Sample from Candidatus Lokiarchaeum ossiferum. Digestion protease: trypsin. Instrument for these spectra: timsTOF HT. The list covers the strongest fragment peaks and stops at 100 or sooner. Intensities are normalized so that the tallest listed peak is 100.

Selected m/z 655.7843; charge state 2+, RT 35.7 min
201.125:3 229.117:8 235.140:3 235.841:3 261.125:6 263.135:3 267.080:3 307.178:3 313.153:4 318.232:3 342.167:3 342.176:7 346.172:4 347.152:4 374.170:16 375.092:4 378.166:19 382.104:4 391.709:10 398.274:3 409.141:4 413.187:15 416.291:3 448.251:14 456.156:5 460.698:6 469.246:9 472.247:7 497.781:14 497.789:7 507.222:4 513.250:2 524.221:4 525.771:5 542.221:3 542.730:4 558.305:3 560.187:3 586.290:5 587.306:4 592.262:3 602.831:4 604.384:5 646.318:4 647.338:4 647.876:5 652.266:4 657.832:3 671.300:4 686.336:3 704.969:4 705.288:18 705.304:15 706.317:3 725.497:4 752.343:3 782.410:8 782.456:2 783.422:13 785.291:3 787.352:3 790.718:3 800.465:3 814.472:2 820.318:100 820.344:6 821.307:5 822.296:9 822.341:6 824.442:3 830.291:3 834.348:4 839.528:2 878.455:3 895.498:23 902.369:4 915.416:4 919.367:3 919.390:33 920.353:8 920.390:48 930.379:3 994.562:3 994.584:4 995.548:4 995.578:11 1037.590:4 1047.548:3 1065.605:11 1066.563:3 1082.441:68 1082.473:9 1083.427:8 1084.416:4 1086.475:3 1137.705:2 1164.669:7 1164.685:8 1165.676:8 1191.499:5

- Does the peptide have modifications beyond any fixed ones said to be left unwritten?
  No reportable modification.

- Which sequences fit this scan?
  1. EVYVDYEYCK, probability 0.99

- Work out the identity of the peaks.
  - y6, 820.32
- y8, 1082.44
- y7, 919.39
- YVD internal, 378.17
- y5, 705.29
- b3-H2O, 374.17
- y3, 413.19
- b2, 229.12
- y4-H2O, 524.22
- y7-NH3, 902.37
- a2, 201.13
- y4, 542.22